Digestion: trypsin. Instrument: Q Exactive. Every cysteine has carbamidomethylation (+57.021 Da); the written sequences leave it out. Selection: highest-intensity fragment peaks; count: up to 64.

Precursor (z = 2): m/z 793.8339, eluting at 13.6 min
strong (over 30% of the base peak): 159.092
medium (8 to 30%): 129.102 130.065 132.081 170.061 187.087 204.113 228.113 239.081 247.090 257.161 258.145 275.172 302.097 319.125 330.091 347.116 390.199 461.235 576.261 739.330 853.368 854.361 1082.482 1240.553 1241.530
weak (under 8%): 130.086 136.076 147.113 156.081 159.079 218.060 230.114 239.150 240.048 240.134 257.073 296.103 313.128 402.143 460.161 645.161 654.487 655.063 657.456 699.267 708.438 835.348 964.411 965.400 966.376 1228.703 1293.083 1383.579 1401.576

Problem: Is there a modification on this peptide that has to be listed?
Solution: No, there is none to report.

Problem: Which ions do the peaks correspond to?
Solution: 129.102 = y1-18, 130.086 = y1-17, 136.076 = imm Y, 147.113 = y1, 159.092 = imm W, 218.060 = CG internal, 230.114 = TQ internal, 257.161 = y2-18, 258.145 = y2-17, 275.172 = y2, 302.097 = DAD internal, 319.125 = a2, 347.116 = b2, 390.199 = y3, 461.235 = y4, 576.261 = y5, 739.330 = y6, 835.348 = y7-18, 853.368 = y7, 964.411 = y8-17, 1082.482 = y9, 1240.553 = y11

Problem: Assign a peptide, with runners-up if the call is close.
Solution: WCGTTQNYDADQK
ID confidence: 99%

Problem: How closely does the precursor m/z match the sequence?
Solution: The computed m/z is 793.8306; the error is therefore +4.1 ppm.

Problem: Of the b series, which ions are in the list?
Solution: b2.

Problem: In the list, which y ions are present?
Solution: y1, y2, y3, y4, y5, y6, y7, y9 and y11.